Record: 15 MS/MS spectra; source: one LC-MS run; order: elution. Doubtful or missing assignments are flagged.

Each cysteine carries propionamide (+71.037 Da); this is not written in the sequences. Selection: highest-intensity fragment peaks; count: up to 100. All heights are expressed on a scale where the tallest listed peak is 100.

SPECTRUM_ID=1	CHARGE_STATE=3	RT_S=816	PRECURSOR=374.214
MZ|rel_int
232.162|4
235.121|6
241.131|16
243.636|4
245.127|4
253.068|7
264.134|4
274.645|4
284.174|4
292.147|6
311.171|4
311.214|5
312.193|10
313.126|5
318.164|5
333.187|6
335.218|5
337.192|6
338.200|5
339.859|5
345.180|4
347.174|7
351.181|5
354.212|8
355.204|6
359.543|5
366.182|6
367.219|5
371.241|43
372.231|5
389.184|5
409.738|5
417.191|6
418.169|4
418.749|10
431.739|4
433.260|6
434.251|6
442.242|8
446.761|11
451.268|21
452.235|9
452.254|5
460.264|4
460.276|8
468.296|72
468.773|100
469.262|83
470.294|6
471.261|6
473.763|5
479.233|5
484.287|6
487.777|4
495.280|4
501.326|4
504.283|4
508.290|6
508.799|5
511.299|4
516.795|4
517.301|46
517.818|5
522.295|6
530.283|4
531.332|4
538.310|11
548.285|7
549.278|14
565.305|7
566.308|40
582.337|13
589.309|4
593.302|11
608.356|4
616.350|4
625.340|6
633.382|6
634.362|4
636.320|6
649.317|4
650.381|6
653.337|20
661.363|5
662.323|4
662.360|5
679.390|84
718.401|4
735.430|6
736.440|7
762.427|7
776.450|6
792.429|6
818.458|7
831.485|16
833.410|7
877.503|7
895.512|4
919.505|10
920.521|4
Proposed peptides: unknown

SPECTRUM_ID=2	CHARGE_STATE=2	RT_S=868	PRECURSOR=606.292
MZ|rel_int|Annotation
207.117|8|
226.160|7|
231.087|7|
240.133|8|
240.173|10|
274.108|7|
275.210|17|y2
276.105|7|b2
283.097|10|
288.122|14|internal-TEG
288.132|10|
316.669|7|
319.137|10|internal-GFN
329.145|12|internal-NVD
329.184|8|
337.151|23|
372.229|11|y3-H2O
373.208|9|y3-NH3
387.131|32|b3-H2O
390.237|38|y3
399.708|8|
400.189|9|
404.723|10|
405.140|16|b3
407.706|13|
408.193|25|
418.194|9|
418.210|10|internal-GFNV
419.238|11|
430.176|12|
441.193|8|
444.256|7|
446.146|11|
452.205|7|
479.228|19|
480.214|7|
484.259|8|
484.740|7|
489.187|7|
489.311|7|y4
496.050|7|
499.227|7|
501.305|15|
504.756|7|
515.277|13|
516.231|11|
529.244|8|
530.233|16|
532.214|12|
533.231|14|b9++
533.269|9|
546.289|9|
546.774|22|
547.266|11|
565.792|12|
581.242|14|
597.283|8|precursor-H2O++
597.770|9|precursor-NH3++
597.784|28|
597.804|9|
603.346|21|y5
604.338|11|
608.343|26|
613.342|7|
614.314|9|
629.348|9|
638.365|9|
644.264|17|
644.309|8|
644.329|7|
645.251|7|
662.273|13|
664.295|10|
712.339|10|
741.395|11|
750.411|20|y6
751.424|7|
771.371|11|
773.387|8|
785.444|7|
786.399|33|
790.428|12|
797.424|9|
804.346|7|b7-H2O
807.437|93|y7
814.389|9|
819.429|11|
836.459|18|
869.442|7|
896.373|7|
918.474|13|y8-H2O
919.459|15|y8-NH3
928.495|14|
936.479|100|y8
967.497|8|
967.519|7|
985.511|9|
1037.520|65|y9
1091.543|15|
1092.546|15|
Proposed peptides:
* CTEGFNVDKK (prob. 0.99)

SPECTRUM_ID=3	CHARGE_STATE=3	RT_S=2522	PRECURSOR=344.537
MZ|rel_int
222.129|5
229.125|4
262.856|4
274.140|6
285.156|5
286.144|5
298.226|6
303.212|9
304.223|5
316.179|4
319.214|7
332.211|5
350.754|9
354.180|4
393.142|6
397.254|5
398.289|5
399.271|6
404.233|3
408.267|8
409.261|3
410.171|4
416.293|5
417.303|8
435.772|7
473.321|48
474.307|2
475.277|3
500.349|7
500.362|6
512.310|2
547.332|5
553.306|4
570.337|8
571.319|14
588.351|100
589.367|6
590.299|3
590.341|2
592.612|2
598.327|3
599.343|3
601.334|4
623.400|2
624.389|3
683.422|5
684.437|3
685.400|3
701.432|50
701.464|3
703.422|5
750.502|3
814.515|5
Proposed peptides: no peptide assigned

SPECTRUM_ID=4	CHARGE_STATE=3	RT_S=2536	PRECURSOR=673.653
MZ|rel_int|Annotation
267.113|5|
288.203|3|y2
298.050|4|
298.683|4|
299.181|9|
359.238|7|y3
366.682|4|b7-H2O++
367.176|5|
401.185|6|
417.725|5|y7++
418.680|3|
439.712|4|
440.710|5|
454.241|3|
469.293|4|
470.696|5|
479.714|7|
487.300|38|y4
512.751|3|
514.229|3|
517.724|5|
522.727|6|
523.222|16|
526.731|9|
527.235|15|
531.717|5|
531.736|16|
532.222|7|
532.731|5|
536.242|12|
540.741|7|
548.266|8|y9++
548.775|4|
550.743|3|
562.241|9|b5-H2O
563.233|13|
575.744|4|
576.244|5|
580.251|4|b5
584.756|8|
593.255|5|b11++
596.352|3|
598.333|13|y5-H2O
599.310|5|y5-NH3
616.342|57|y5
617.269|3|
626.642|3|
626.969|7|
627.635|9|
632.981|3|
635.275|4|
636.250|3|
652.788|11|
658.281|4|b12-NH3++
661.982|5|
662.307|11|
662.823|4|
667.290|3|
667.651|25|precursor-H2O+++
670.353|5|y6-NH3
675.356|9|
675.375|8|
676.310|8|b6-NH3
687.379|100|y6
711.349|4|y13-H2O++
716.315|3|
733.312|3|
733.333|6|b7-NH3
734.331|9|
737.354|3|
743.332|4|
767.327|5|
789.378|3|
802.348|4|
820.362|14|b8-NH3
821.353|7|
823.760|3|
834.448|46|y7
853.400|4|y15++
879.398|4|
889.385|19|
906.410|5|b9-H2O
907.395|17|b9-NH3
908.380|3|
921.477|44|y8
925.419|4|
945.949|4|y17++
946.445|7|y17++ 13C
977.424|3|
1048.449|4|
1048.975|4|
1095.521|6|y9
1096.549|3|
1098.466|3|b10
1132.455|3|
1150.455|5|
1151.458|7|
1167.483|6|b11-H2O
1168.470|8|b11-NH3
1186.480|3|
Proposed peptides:
* QGQEHIGSSCSFAEQALR (prob. 0.99)

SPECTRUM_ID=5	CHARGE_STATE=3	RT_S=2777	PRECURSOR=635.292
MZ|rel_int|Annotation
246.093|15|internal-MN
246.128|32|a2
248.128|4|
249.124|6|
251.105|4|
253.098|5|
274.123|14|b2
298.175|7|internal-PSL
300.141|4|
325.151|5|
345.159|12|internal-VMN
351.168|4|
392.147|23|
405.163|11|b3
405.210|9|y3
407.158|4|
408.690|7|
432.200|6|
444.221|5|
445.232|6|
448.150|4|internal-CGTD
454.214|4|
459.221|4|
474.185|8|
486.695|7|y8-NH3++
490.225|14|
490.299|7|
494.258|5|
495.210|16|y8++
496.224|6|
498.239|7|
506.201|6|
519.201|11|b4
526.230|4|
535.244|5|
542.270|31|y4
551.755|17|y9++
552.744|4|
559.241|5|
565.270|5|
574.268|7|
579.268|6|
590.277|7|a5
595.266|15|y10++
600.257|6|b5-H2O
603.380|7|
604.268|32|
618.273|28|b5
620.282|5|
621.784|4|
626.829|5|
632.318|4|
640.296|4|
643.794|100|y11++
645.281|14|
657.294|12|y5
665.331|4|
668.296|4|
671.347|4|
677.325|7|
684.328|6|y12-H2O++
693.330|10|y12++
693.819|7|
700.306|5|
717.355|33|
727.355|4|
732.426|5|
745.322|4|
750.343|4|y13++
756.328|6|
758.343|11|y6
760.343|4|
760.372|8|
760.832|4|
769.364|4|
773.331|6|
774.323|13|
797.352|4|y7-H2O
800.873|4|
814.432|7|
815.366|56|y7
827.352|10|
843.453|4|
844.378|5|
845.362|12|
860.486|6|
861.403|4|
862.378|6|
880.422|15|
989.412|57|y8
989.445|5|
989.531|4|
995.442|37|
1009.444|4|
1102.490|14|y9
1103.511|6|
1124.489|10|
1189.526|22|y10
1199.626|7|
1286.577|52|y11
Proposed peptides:
* CVMNVPSLCGTDHTER (prob. 0.99)

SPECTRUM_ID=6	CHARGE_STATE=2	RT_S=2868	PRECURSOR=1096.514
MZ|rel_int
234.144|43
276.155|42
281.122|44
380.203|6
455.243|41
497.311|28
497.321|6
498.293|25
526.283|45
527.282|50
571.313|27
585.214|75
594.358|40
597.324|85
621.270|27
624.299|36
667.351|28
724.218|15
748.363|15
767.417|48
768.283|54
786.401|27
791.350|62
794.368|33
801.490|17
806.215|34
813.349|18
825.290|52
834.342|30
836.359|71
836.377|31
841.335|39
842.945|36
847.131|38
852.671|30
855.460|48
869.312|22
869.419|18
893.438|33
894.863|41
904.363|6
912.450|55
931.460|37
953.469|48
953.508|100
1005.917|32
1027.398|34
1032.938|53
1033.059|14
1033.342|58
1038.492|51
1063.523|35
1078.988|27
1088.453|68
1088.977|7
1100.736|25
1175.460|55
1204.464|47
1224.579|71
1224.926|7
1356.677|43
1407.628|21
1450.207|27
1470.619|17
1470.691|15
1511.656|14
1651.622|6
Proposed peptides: unknown

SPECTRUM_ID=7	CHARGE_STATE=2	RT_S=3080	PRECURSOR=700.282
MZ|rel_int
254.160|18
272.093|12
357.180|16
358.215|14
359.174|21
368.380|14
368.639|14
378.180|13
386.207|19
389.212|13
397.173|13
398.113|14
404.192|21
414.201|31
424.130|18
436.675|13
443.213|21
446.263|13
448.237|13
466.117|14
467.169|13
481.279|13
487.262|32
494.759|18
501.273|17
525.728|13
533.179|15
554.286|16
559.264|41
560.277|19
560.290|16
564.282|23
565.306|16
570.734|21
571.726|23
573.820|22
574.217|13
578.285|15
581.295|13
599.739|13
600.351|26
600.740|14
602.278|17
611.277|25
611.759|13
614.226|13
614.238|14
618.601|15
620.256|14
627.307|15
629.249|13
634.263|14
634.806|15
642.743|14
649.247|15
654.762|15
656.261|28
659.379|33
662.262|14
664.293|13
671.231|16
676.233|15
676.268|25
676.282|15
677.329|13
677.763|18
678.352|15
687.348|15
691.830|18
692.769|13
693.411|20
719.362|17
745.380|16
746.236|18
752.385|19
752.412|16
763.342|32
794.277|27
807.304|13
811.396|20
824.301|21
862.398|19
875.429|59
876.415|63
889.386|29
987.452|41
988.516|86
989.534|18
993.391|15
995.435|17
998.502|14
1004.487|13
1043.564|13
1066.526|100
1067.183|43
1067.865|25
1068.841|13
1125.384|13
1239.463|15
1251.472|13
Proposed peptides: none found

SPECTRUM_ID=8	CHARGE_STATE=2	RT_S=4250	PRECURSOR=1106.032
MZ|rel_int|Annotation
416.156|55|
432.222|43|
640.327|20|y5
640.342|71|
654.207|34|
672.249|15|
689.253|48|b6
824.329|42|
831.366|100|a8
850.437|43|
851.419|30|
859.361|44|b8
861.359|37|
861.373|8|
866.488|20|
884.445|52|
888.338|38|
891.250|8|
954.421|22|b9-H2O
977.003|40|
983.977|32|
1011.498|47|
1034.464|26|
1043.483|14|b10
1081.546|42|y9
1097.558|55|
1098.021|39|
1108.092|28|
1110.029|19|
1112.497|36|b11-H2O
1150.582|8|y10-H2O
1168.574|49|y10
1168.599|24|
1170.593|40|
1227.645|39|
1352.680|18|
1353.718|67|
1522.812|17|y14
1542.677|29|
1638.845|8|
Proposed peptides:
* ACAEQDGILASAEQLHAAWR (prob. 0.90)

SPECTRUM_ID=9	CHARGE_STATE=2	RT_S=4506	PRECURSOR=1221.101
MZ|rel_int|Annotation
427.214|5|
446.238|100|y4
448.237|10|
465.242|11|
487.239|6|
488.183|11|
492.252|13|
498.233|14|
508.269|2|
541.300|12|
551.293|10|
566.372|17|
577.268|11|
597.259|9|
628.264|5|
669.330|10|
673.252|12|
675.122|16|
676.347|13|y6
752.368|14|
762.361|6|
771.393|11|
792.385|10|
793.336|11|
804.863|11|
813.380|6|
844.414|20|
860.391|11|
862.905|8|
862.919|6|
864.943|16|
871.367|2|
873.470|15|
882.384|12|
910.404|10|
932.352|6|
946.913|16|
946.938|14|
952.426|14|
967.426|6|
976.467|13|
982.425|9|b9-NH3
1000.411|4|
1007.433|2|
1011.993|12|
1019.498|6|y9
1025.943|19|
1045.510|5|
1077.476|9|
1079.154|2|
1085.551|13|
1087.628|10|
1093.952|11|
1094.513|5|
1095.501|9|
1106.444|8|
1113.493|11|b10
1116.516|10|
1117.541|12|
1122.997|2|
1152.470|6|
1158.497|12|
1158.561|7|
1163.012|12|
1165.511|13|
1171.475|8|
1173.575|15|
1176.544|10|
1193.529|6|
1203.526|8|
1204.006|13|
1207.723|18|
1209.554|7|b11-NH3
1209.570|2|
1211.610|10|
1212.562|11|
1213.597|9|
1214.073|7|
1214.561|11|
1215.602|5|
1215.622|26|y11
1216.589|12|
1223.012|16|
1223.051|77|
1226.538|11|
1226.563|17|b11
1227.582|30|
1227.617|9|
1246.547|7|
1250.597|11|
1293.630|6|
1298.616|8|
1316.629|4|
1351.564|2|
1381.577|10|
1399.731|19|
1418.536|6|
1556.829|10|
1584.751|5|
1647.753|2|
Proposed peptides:
* FSDASYQSINIPVTQNMVPSSR (prob. 0.60)

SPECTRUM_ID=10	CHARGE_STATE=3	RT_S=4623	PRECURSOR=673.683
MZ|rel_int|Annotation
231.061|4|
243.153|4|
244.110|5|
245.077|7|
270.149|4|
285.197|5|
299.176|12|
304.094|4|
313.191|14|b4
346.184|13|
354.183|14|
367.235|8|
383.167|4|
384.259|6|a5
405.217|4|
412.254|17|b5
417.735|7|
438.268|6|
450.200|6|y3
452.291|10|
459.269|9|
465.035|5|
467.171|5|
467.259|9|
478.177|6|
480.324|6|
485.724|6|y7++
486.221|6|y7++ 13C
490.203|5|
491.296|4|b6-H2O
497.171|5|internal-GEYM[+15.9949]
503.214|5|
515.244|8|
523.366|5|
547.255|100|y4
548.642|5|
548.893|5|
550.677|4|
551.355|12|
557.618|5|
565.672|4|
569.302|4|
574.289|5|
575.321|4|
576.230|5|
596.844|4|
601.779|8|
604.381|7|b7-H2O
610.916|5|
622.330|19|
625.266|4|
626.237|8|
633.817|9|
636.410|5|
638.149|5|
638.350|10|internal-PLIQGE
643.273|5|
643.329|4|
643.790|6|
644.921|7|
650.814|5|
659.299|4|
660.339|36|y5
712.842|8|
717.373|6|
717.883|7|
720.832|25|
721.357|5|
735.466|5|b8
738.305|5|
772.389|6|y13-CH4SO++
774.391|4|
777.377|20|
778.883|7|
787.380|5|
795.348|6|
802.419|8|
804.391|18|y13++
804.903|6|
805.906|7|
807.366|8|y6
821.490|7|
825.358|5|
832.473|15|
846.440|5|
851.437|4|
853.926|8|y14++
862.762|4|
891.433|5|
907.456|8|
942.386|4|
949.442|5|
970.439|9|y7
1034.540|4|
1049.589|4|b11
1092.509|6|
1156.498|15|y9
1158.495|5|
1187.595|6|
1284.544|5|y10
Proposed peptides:
* AIGAVPLIQGEYM[+15.9949]IPCEK (prob. 0.99)
Another precursor seems to contribute: LTVSWLKDDEPLYIGNR/3 at m/z 673.69, with y3 (346.184), y4 (459.269), y5 (622.330), b10 (1187.595)

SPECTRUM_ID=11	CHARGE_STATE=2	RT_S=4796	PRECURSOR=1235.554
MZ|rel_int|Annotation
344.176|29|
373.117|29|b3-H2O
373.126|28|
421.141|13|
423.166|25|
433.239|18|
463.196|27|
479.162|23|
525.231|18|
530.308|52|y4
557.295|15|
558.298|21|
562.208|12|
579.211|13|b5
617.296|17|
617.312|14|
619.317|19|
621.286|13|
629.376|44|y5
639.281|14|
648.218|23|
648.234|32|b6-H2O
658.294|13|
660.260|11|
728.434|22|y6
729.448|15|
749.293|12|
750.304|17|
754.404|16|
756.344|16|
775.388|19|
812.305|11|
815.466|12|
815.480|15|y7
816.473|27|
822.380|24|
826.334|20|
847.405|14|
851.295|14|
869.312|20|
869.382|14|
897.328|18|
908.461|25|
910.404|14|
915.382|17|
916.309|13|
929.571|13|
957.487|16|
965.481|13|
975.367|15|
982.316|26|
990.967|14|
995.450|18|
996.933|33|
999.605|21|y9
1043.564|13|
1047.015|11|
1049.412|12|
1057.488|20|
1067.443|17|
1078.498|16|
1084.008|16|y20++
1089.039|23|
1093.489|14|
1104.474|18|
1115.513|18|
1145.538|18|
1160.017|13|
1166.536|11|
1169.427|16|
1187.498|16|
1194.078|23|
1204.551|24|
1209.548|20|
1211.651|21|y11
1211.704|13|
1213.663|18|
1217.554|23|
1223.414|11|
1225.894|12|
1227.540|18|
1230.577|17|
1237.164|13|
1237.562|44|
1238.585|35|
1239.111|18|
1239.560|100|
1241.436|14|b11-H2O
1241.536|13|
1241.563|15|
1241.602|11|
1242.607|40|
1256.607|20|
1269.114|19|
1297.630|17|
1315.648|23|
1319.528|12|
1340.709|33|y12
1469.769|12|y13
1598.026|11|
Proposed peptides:
* [+42.0106]-M[+15.9949]NSSTSTM[+15.9949]SEEPDALSVVNQLR (prob. 0.90)

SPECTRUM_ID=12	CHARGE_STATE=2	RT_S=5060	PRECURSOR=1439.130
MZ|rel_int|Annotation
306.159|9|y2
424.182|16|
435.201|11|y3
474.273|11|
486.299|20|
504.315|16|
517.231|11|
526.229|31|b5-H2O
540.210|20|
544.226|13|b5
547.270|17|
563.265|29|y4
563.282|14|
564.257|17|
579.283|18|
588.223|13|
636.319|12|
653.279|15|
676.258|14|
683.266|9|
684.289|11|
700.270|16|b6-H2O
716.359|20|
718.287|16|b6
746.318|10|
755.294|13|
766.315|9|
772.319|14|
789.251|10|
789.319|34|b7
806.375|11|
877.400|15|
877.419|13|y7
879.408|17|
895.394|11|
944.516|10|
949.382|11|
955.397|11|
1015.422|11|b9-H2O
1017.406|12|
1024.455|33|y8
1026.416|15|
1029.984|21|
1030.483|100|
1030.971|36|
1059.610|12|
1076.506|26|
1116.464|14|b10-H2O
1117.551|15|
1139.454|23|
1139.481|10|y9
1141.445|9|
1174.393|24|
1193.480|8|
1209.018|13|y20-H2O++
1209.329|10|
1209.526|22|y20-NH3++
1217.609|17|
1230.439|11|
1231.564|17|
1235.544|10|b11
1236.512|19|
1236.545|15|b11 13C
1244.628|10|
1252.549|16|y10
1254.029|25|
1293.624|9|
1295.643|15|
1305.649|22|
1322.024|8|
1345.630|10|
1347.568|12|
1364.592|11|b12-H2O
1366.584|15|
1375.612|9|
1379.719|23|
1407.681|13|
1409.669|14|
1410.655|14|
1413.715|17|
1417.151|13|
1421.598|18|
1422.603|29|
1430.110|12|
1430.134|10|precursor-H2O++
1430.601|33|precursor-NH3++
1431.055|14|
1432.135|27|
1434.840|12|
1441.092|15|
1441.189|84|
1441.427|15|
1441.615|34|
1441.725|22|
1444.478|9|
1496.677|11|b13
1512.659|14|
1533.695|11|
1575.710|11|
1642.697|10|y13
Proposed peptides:
* EAQNTCAMLTTFNEIDM[+15.9949]SNIQEMR (prob. 0.99)

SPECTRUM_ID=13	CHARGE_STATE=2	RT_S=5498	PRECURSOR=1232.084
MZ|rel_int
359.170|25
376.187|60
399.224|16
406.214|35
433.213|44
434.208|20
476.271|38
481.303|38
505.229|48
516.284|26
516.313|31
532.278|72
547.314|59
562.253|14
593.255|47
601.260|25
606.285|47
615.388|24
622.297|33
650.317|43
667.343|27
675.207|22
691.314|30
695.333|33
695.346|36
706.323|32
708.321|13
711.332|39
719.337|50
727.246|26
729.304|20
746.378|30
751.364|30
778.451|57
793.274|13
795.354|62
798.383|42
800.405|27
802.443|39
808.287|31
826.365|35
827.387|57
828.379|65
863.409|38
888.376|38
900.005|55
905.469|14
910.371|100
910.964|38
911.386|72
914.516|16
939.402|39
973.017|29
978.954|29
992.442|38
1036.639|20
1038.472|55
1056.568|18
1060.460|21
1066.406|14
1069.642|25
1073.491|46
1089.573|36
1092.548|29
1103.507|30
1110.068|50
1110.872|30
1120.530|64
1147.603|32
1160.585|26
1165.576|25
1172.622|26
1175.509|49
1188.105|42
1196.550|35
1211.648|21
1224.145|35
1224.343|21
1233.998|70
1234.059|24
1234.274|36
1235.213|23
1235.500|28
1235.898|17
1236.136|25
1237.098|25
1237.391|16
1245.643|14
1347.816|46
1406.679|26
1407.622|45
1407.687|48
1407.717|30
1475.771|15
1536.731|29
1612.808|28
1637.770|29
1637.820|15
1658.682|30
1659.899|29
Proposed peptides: not identified

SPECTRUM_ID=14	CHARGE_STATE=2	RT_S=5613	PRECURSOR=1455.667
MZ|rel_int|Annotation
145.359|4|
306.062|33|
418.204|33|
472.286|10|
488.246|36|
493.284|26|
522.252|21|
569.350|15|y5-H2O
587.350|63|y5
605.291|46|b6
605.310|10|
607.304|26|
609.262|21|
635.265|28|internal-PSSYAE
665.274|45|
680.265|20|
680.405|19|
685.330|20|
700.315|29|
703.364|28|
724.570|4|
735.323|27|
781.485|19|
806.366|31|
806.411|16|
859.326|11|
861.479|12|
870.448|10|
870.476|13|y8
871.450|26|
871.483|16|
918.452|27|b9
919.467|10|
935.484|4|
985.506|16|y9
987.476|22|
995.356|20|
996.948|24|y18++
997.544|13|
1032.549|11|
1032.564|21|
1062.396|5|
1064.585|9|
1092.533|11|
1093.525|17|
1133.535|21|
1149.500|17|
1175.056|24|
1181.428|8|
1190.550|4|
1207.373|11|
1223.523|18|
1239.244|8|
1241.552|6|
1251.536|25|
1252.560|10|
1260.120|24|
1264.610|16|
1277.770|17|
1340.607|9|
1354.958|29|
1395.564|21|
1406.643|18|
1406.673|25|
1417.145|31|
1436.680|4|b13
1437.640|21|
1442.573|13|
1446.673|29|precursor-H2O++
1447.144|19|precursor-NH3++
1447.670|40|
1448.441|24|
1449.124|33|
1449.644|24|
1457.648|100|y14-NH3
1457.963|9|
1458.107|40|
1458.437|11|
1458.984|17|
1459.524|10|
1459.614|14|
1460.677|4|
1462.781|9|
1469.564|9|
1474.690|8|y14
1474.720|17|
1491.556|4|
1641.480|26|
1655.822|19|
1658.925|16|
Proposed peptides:
* VPSSYAEALCGLCGNFNGDPADDLALR (prob. 0.60)

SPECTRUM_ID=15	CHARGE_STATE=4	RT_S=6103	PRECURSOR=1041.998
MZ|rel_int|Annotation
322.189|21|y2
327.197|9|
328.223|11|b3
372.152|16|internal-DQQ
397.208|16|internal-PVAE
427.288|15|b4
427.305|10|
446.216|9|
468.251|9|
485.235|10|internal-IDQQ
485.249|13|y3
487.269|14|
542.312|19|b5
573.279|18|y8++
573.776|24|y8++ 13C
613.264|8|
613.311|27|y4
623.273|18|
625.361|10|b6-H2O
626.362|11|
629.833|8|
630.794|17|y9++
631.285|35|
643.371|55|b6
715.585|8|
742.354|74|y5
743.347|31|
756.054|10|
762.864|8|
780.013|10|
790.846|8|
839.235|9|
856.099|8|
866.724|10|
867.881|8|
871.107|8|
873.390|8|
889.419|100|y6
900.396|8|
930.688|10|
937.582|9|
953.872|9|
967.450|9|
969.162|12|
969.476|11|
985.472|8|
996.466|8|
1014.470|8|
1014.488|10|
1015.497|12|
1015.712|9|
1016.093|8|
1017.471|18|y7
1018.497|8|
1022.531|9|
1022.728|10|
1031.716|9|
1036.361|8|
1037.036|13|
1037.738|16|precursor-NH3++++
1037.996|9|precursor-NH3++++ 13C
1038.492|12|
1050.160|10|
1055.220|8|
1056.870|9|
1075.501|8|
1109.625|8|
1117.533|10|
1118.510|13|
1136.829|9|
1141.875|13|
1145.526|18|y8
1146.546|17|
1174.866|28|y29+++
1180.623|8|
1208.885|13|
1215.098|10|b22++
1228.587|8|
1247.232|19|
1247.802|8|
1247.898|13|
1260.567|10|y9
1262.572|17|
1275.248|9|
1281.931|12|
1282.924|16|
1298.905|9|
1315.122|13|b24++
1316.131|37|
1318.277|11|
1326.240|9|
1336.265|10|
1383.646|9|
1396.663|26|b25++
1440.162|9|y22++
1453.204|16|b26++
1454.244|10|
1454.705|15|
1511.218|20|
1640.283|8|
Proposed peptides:
* LTIVDTPGFGDAVNNTECWKPVAEYIDQQFEQYFR (prob. 0.90)

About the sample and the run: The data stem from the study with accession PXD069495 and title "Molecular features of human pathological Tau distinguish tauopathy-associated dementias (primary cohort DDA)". The biological material was derived from Homo sapiens. Sample conditions: material: cerebral cortex; clinical group: Alzheimer disease; extract: sarkosyl-insoluble fraction. The protein sample was treated with trypsin for digestion. Recorded on timsTOF Pro.